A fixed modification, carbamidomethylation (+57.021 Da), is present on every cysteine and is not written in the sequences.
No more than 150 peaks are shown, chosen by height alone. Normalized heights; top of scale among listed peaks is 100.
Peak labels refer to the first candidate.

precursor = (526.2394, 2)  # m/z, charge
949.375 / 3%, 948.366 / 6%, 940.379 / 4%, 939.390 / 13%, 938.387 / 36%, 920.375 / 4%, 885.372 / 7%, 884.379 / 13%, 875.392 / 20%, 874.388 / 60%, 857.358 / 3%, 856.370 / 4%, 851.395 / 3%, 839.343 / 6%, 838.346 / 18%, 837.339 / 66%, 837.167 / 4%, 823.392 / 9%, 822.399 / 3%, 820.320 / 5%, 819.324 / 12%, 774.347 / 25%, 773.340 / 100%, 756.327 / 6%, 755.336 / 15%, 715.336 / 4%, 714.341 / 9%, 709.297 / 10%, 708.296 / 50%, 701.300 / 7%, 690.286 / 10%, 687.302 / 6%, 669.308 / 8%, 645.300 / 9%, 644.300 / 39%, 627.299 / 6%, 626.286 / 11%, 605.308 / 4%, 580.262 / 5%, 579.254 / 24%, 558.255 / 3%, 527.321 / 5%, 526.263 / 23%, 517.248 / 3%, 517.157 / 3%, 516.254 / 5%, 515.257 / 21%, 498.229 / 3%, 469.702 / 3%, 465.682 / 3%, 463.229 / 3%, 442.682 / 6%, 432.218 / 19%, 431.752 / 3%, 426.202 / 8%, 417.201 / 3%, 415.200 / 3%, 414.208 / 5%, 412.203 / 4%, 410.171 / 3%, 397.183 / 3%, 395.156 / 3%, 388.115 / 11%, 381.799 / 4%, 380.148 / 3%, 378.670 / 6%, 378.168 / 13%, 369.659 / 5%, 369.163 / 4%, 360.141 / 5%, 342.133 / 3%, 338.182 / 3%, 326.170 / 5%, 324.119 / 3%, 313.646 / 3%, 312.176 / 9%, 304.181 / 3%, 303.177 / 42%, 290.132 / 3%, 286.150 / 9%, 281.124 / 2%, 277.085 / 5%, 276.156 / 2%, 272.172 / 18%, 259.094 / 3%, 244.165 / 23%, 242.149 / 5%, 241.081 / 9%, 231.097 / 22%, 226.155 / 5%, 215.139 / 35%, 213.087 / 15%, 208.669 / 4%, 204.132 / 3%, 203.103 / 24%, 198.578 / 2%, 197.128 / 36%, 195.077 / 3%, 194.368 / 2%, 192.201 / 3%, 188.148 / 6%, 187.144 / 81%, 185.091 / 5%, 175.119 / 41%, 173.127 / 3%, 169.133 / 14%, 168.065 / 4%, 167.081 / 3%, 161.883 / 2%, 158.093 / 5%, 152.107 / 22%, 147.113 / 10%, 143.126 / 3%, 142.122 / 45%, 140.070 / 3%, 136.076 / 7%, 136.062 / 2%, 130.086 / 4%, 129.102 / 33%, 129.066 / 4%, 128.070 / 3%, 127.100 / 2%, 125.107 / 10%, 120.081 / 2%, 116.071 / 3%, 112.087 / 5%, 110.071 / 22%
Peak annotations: 175.119 y1, 303.177 y2, 432.218 y3, 579.254 y4, 290.132 y4++, 708.296 y5, 837.339 y6, 938.387 y7, 469.702 y7++, 215.139 b2, 158.093 y1-NH3, 286.150 y2-NH3, 414.208 y3-H2O, 515.257 y4-CH4SO, 281.124 y4-H2O++, 644.300 y5-CH4SO, 690.286 y5-H2O, 773.340 y6-CH4SO, 819.324 y6-H2O, 410.171 y6-H2O++, 874.388 y7-CH4SO, 920.375 y7-H2O, 197.128 b2-H2O, 326.170 b3-H2O, 187.144 a2, 360.141 internal TEE, 112.087 immonium R-NH3, 188.148 a2 M+1, 304.181 y2 M+1, 580.262 y4 M+1, 645.300 y5-CH4SO M+1, 709.297 y5 M+1, 774.347 y6-CH4SO M+1, 838.346 y6 M+1, 839.343 y6 M+2, 875.392 y7-CH4SO M+1, 939.390 y7 M+1
First choice: LTEEM[+15.9949]EQR 0.99
Mods: oxidation on M5; Formula: C41H70N12O18S; Matched intensity: 57%; Bond coverage: 7 of 7; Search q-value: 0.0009; Order not fixed by the main ion series: none

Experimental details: The proteins underwent trypsin digestion. MS2 spectra: HCD, acquired on Q Exactive.